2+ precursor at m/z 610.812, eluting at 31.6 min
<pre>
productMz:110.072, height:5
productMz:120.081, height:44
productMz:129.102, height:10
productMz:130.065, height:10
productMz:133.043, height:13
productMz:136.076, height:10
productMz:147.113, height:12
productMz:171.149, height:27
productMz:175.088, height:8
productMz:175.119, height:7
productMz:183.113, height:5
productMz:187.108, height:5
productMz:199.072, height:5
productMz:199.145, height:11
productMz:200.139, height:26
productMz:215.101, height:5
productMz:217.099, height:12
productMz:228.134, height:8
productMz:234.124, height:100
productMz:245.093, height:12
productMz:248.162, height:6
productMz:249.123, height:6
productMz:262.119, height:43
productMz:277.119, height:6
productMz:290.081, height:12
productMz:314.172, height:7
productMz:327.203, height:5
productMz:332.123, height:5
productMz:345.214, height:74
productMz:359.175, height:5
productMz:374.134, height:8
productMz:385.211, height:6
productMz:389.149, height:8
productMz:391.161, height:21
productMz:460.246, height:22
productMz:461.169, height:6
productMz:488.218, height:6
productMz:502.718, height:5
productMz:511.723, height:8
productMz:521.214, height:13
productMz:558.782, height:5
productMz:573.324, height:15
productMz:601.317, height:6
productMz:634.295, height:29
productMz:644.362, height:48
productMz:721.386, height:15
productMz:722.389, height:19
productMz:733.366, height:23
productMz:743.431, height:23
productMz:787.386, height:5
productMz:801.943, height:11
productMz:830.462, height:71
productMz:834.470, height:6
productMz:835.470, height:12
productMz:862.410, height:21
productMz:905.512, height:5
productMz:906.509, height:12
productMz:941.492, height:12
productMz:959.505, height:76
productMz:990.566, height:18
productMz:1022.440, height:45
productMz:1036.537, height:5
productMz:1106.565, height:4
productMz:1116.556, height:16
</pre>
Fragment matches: 120.081 [imm. F] | 129.102 [y1-H2O] | 147.113 [y1] | 187.108 [internal SV] | 234.124 [a2] | 245.093 [b2-NH3] | 248.162 [y2] | 249.123 [internal FE-CO] | 262.119 [b2] | 277.119 [internal FE] | 314.172 [y6-NH3++] | 327.203 [y3-H2O] | 345.214 [y3] | 374.134 [b3-NH3] | 391.161 [b3] | 460.246 [y4] | 461.169 [b4-NH3] | 573.324 [y5] | 644.362 [y6] | 743.431 [y7] | 830.462 [y8] | 941.492 [y9-H2O] | 959.505 [y9] | 1106.565 [y10]
Suggested sequence: NFESVALDPTK, secure
Theoretical neutral mass: 1219.6085 Da
Backbone bonds with an ion: 10 of 10
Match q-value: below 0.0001
Measured neutral mass: 1219.609 Da
Residues whose order the peaks leave open: none
Looks chimeric with: VDVAISTSSLAR (2+), giving 175.119 [y1] | 215.101 [b2] | 385.211 [b4] | 721.386 [y7] | 834.470 [y8] | 905.512 [y9]

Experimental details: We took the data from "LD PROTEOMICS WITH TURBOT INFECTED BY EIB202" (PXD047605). Organism of origin: Scophthalmus maximus. Recorded for this sample: material: liver lipid droplets; time: 48 hours post-injection; treatment: PBS injection (control). For digestion, trypsin was used. Spectra from Q Exactive HF, fragmentation method HCD.